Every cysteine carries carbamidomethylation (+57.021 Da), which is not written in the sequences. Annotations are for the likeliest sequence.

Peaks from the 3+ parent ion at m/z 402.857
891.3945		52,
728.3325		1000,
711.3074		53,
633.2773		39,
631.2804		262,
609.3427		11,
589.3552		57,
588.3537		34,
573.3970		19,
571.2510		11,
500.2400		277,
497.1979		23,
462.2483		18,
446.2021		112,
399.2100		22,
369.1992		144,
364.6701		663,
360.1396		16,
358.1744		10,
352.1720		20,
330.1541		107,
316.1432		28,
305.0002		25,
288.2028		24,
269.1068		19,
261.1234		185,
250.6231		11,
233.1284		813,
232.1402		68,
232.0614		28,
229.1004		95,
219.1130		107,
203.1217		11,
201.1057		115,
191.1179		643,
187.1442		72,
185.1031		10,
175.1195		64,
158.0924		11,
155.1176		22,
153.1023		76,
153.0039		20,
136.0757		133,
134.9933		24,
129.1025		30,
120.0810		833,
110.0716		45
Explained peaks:
mz,ion
175.12,y1 +R
232.14,y2 +G
369.20,y3 +H
185.10,y3(2+)
500.24,y4 +M
250.62,y4(2+)
631.28,y5 +M
316.14,y5(2+)
728.33,y6 +P
364.67,y6(2+)
891.39,y7 +Y
446.20,y7(2+)
330.15,y8(3+) +P
219.11,b2 +AF
158.09,y1-NH3
352.17,y3-NH3
711.31,y6-NH3
191.12,a2
201.11,int. PM-CO
229.10,int. PM
233.13,int. PY-CO
261.12,int. PY
269.11,int. MH
358.17,int. PYP
360.14,int. PMM
497.20,int. PMMH
110.07,immonium H
120.08,immonium F
136.08,immonium Y
Putative peptide: AFPYPMMHGR, probability 99%
Explained intensity: 92%
Bond coverage: 8 of 9
Organism: Homo sapiens
Order not fixed by the main ion series: A1-F2

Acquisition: The biological source of the sample is Homo sapiens. These are HCD spectra.